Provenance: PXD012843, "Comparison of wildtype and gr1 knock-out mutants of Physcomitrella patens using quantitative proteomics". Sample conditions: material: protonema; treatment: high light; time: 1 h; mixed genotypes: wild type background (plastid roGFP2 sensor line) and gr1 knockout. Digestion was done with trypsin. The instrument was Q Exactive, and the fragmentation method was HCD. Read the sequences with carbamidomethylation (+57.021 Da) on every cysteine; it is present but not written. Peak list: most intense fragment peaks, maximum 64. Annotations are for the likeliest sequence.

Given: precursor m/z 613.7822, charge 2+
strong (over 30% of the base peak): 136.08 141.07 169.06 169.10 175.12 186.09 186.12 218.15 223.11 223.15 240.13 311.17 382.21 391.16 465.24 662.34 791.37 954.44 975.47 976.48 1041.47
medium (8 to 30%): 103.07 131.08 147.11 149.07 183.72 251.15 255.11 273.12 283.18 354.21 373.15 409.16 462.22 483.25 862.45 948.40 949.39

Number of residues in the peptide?
It has 11 residues.

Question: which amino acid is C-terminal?
It is lysine (K).

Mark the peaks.
147.11 -> y1 | 218.15 -> y2 | 462.22 -> y4 | 662.34 -> y6 | 791.37 -> y7 | 954.44 -> y8 | 1041.47 -> y9 | 186.09 -> b2 | 273.12 -> b3 | 169.06 -> b2-NH3 | 255.11 -> b3-H2O | 136.08 -> imm(Y)

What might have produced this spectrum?
ANSYESLEDAK
Probability correct: 0.99

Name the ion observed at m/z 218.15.
The signal at m/z 218.15 is annotated y2: the last 2 residues (AK), charge 1+.